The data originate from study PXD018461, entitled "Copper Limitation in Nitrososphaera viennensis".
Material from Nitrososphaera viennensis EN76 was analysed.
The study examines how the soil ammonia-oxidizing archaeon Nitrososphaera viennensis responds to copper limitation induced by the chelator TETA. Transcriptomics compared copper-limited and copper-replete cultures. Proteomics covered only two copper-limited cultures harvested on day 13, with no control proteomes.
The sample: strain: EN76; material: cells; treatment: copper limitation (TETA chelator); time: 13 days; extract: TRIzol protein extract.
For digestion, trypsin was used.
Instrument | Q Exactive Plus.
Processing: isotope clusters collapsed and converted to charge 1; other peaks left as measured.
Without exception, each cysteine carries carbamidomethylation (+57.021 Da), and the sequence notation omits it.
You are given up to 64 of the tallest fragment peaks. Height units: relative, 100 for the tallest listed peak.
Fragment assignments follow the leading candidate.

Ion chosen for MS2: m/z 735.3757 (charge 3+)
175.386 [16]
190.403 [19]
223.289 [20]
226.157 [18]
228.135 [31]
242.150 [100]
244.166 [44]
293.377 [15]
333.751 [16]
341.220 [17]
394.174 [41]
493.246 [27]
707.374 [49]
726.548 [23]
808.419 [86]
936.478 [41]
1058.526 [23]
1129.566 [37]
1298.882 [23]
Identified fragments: 394.174 = y3; 493.246 = y4; 707.374 = y6; 808.419 = y7; 936.478 = y8; 228.135 = b2; 242.150 = int(IQ)
Proposed sequence: VQAHKFSQDNIQTTLVCSK
ID confidence: 90%
Chemical formula: C94H154N28O31S; Calculated mass: 2203.1056 Da; Precursor error: -0.1 ppm; Share of listed intensity explained: 58%; Bond coverage: 6 of 18; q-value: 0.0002; Organism: Nitrososphaera viennensis; Order taken from the database: V1-Q2, A3-I11, T14-L15, C17-K19